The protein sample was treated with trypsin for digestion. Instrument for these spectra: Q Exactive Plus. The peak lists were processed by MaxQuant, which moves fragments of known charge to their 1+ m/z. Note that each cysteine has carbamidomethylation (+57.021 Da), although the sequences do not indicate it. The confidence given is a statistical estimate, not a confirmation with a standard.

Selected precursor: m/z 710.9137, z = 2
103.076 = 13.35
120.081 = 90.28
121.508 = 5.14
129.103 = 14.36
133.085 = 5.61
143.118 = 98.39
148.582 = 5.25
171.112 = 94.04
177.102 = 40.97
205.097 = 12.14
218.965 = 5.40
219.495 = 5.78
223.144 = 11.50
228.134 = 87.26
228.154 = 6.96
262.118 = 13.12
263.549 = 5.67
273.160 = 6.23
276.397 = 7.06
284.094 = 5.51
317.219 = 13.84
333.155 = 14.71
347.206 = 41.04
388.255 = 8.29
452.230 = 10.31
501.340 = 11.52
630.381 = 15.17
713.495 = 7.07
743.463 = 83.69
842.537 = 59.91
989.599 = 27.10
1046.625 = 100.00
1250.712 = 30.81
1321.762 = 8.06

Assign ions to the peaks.
120.081 -> imm. F, 129.103 -> y1-H2O, 143.118 -> a2, 171.112 -> b2, 177.102 -> internal GF-CO, 205.097 -> internal GF, 228.134 -> b3, 262.118 -> internal GFG, 317.219 -> y3, 333.155 -> internal AGFG, 388.255 -> y4, 501.340 -> y5, 630.381 -> y6, 743.463 -> y7, 842.537 -> y8, 989.599 -> y9, 1046.625 -> y10, 1250.712 -> y12, 1321.762 -> y13

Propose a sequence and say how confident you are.
VAGFGFVIELAGLK, probability 99%

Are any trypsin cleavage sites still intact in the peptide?
None present.

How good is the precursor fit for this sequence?
The error is +0.2 ppm, given a calculated m/z of 710.9136.

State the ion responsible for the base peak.
Peak at m/z 1046.625, assigned y10: the last 10 residues (GFVIELAGLK), charge 1+.

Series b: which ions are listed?
b2 and b3.